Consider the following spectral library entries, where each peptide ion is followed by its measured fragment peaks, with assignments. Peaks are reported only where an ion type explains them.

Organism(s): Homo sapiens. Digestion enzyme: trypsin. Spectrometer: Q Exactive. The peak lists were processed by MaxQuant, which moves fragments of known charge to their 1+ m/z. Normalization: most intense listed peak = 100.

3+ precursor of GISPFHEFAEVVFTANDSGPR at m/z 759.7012
143.117 6 a2
171.112 2 b2
173.092 2 internal-TA
175.119 2 y1
201.123 4 internal-IS
219.149 4 internal-VF-28
221.128 4 internal-FT-28
229.118 2 internal-EV
231.113 5 internal-FT-18
247.143 2 internal-VF
249.124 5 internal-FT
255.144 4 y2-17
272.172 7 y2
312.166 2 y3-17
329.191 5 y3
416.224 28 y4
473.721 4 y9-18^2+
474.215 1 y9-17^2+
482.726 4 y9^2+
511.228 2 internal-PFHE
531.253 9 y5
607.793 6 b11^2+
639.318 4 b6
645.292 28 y6
716.330 49 y7
768.358 6 b7
800.349 3 y8-17
817.375 72 y8
915.424 8 b8
946.429 11 y9-18
964.444 100 y9
986.470 13 b9
1063.511 22 y10
1115.511 83 b10
1186.589 1 a11
1214.582 65 b11
1313.641 13 b12
Estimated probability: 99%

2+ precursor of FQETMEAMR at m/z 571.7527
175.118 7 y1
259.108 10 b2-17
276.134 24 b2
289.128 2 y2-17
332.124 2 internal-MEA
377.195 11 y3
425.178 2 y7-18^2+
506.238 10 y4
637.282 12 y5
738.322 39 y6
849.364 10 y7-18
867.367 100 y7
977.414 14 y8-18
978.399 22 y8-17
Estimated probability: 99%

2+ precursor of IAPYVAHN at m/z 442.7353
157.134 17 a2
185.129 10 b2
209.103 5 internal-AH
233.128 28 internal-PY-28
261.122 16 internal-PY
270.119 30 y2
308.172 3 internal-VAH
341.157 26 y3
360.192 12 internal-PYV
386.192 3 y7^2+
431.227 9 internal-APYV
440.226 27 y4
568.288 5 internal-PYVAH
603.288 45 y5
700.341 100 y6
771.377 4 y7
Estimated probability: 99%

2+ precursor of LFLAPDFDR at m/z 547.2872
175.119 15 y1
233.164 62 a2
261.159 55 b2
437.213 20 y3
552.235 6 y4
649.292 100 y5
720.328 56 y6
833.412 80 y7
980.477 5 y8
Estimated probability: 99%

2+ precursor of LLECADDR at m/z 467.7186
158.094 4 y1-17
175.119 34 y1
199.180 59 a2
227.175 10 b2
290.146 50 y2
579.217 44 y5
690.252 19 y6-18
708.256 100 y6
821.348 26 y7
Estimated probability: 99%

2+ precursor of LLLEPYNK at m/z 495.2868
147.112 4 y1
199.180 70 a2
215.137 4 internal-LE-28
227.175 30 b2
233.128 5 internal-PY-28
243.134 6 internal-LE
244.129 4 y2-17
261.123 4 internal-PY
261.155 17 y2
375.165 8 internal-PYN
424.217 4 y3
503.258 4 y4-18
521.270 100 y4
632.300 20 y5-18
650.309 8 y5
763.401 57 y6
876.483 7 y7
Estimated probability: 99%